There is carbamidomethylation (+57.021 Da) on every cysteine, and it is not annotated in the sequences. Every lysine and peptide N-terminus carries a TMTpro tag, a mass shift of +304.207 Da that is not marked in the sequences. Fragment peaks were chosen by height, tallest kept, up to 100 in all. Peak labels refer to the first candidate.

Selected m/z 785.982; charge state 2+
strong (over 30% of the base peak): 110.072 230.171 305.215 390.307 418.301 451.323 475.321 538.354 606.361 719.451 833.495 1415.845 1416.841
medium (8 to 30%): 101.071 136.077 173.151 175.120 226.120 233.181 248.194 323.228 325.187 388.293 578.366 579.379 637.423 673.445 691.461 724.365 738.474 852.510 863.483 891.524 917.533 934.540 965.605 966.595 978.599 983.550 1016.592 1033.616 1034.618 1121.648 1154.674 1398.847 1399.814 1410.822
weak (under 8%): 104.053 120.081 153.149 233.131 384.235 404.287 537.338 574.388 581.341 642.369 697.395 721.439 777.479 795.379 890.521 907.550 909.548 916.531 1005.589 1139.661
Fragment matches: y1+ 451.323, y2+ 538.354, y3+ 637.423, y4+ 738.474, y5+ 852.510, y6+ 965.605, b1+ 418.301, b2+ 475.321, b3+ 606.361, b4+ 719.451, b5+ 833.495, b6+ 934.540, b7+ 1033.616, y4-NH3+ 721.439, b6-H2O+ 916.531, b7-NH3+ 1016.592, a1+ 390.307, a3+ 578.366, parent-NH3++ 777.479, imm M 104.053, whole tag 305.215
Peptide candidates:
- LGMLNTVSK 99%
Bond coverage: 8 of 8; Protein's organism: Mus musculus

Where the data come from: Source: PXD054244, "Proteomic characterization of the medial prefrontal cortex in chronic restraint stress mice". The sample derives from Mus musculus. Recorded for this sample: material: medial prefrontal cortex. Proteins were proteolysed with trypsin. Acquisition instrument: Orbitrap Fusion Lumos.